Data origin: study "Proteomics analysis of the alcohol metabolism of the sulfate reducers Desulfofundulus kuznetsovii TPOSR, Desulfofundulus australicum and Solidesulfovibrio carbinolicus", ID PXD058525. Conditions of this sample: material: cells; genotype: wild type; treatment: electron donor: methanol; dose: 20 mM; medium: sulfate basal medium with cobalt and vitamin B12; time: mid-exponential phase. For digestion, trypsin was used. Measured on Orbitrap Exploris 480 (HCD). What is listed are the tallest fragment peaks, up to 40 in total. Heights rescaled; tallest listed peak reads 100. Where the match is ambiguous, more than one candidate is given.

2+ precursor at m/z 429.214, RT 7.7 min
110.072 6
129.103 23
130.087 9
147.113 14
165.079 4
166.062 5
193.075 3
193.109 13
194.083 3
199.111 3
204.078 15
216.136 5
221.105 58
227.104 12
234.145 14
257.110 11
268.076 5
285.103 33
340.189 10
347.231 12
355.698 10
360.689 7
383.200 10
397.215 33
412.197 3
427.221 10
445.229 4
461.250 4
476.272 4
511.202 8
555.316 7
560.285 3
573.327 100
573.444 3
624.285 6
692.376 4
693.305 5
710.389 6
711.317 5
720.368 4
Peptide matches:
* M[Oxidation]HPELSK, probability 99%
PTMs: oxidation on M1 | Chemical formula: C36H60N10O12S | Theoretical neutral mass: 856.4113 Da | Share of listed intensity explained: 83% | Bond coverage: 6 of 6 | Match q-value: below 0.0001 | From protein: Pyruvate:ferredoxin oxidoreductase (nifJ, A0A4P6HK05) | Residues: 1139-1145
Fragment annotation: {"y1 +K": 147.113, "y2 +S": 234.145, "y3 +L": 347.231, "y4 +E": 476.272, "y5 +P": 573.327, "y6 +H": 710.389, "y6(2+)": 355.698, "b2 +M[Oxidation]H": 285.103, "b4 +PE": 511.202, "b5 +L": 624.285, "b6 +S": 711.317, "y1-H2O": 129.103, "y1-NH3": 130.087, "y2-H2O": 216.136, "y5-H2O": 555.316, "y6-H2O": 692.376, "b2-CH4SO": 221.105, "b5-CH4SO": 560.285, "b6-H2O": 693.305, "a2": 257.110, "p-CH4SO(2+)": 397.215, "int(PE-CO)": 199.111, "int(PE)": 227.104, "int(PEL)": 340.189, "int(PELS)": 427.221, "imm(H)": 110.072}